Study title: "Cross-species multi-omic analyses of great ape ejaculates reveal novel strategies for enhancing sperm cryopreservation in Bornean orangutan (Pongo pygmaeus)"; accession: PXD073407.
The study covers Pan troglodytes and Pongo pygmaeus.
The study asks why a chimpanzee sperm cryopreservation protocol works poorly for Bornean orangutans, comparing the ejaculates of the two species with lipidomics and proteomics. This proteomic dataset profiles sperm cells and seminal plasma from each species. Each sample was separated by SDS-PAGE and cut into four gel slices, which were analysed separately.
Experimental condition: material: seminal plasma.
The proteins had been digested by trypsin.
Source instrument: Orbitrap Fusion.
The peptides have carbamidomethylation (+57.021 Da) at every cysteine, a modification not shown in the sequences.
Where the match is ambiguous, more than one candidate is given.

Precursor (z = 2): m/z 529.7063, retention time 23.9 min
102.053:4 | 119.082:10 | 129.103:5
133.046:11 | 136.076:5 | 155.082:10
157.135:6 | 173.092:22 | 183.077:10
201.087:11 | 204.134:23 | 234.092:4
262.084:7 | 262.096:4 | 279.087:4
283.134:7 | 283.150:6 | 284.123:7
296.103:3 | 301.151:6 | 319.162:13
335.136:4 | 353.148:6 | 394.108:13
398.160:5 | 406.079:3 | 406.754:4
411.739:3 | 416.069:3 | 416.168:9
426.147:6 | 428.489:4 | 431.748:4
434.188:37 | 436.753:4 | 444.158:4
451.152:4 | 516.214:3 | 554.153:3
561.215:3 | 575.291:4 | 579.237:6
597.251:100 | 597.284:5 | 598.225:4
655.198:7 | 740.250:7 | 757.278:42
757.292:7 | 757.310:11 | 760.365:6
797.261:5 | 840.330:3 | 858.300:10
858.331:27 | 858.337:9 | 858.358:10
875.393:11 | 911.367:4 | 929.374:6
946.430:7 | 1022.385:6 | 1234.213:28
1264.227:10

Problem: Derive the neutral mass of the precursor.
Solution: It is 1057.398 Da, since (m/z − 1.00728) × 2 gives that value.

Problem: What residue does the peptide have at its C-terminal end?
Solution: K, that is, lysine.

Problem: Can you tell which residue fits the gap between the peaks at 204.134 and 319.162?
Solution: The difference is 115.028, which corresponds to aspartate (D), residue mass 115.027.

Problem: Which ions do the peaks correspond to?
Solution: y2 +GK = 204.134, y3 +D = 319.162, y4 +D = 434.188, y5 +Y = 597.251, y6 +C = 757.278, y7 +T = 858.331, y8 +A = 929.374, b2 +EA = 201.087, b6 = 740.250, y1-H2O = 129.103, y3-H2O = 301.151, y5-H2O = 579.237, y7-H2O = 840.330, y8-H2O = 911.367, b2-H2O = 183.077, b3-H2O = 284.123, b4-H2O = 444.158, a2 = 173.092, internal TC-CO = 234.092, internal TC = 262.084, internal CYDD = 554.153, immonium Y = 136.076

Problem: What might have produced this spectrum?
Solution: EATCYDDGK
ID confidence: 99%

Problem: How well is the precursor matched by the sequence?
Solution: Theoretical m/z = 529.7084, thus error = -4.0 ppm.

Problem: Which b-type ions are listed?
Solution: b2 and b6.

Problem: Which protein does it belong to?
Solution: Fibronectin (FN1, A0A6D2WFV4, Pan troglodytes), residues 2383 to 2391; number of other genes with the same peptide: 1.